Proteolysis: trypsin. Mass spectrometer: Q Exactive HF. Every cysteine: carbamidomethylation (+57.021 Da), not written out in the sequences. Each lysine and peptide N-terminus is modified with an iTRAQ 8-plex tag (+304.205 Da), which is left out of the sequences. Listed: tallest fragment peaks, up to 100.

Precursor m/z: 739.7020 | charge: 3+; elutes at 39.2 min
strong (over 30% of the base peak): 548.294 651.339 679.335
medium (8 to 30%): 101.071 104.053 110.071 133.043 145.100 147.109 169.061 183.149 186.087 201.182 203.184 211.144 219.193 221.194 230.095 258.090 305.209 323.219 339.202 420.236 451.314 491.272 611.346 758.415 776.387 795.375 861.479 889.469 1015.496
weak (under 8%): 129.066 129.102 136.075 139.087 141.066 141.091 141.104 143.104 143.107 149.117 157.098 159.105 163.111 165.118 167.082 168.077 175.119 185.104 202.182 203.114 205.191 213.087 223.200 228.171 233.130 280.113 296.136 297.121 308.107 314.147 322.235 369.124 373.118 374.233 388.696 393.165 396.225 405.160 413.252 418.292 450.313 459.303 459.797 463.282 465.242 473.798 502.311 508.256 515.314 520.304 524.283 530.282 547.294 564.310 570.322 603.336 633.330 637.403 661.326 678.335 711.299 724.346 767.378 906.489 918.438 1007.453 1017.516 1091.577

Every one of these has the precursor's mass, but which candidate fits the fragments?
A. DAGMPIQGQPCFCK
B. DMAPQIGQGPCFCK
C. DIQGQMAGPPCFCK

A - DAGMPIQGQPCFCK.

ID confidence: 0.99
Peak assignments:
451.314	y(1)
611.346	y(2)
758.415	y(3)
918.438	y(4)
1015.496	y(5)
508.256	y(5)++
420.236	b(1)
491.272	b(2)
548.294	b(3)
679.335	b(4)
776.387	b(5)
889.469	b(6)
1017.516	b(7)
530.282	b(3)-H2O
661.326	b(4)-H2O
463.282	a(2)
520.304	a(3)
651.339	a(4)
861.479	a(6)
339.202	internal PIQ
524.283	internal PIQGQ
101.071	imm(Q)
104.053	imm(M)
133.043	imm(C(cam))
305.209	intact tag